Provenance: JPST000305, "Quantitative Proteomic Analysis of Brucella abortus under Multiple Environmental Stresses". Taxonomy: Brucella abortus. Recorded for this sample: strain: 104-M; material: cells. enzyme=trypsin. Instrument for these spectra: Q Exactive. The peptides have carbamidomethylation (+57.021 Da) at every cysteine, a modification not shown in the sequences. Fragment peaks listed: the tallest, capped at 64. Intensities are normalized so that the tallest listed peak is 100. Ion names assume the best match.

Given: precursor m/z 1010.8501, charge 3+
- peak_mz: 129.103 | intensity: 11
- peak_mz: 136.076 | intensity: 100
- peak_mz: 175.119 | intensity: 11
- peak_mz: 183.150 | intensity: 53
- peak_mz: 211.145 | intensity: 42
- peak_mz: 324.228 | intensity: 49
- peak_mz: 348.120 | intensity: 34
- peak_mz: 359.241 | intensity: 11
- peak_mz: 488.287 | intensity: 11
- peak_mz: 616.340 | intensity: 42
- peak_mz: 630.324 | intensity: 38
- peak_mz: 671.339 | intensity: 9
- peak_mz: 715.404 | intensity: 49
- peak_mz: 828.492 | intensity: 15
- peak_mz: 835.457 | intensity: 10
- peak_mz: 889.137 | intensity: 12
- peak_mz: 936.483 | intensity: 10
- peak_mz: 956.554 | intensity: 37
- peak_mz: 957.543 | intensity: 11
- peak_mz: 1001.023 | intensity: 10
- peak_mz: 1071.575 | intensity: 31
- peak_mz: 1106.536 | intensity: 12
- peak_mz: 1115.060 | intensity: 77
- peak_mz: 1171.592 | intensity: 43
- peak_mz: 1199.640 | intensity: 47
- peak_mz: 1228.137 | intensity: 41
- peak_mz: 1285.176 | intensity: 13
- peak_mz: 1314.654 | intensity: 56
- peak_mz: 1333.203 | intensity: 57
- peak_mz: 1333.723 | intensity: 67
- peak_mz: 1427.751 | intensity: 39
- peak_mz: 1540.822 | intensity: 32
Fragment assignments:
imm. Y: 136.076
y1: 175.119
int(PI-CO): 183.150
int(PI): 211.145
int(PIL): 324.228
b3-H2O: 348.120
y3: 359.241
y4: 488.287
y5: 616.340
b6-H2O: 671.339
y6: 715.404
y7: 828.492
y23+++: 889.137
y8: 956.554
y9: 1071.575
y19-NH3++: 1106.536
y19++: 1115.060
y20++: 1171.592
y10: 1199.640
y21++: 1228.137
y11: 1314.654
y23++: 1333.203
y12: 1427.751
y13: 1540.822
Best match: DSYPILINDESDKLLDQDQIVQEALR
Confidence in the match: almost certain, 99%
Close rivals: none in contention
Chemical formula: C131H212N34O48
Error: +3.0 ppm
Intensity explained: 84%
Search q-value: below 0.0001
Source protein: ATP-dependent protease ATPase subunit HslU (hslU, Q57AH9)
Location: 211-236
Species: Brucella abortus